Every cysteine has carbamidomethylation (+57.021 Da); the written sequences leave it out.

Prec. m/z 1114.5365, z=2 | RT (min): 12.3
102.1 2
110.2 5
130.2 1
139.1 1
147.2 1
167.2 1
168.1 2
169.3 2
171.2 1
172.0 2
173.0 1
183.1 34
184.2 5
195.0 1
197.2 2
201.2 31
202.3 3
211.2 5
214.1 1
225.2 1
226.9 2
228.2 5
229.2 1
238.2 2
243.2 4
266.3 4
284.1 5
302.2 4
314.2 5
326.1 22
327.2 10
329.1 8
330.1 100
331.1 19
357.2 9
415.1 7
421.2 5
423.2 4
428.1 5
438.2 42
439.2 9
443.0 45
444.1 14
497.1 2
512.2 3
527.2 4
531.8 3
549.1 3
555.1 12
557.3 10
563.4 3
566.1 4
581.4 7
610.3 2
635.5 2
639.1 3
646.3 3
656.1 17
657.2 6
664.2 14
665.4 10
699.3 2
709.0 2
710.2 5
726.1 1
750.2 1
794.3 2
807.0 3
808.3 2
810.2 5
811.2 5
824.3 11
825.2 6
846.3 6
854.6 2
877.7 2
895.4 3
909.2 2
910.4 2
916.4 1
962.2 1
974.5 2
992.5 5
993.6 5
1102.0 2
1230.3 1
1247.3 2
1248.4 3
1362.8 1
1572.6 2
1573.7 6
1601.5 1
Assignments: 102.1 = a1; 110.2 = imm H; 183.1 = b2-18; 201.2 = b2; 284.1 = y2; 302.2 = a3; 330.1 = b3; 415.1 = a4; 421.2 = y4-17; 438.2 = y4; 439.2 = y4 iso1; 443.0 = b4; 444.1 = b4 iso1; 549.1 = y5-18; 557.3 = b5; 639.1 = b6-17; 646.3 = y6-18; 656.1 = b6; 657.2 = b6 iso1; 664.2 = y6; 824.3 = y7; 825.2 = y7 iso1; 895.4 = y8; 992.5 = y9
Sequence: [Acetyl]-SAELNVPIDPSAPACPEPGHK [0.99]
Chemical formula: C96H150N26O33S; Monoisotopic mass: 2227.0579 Da; Precursor mass error: +0.2 ppm; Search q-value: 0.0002; Neutral mass: 2227.058 Da

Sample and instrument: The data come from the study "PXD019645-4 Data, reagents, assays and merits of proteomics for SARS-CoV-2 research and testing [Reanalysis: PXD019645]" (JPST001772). Spectral libraries for DIA and PRM assays of viral proteins were also generated. Cleavage enzyme: trypsin. The instrument in this experiment was Orbitrap Fusion Lumos. Expect fragment mass errors of up to 0.5 m/z.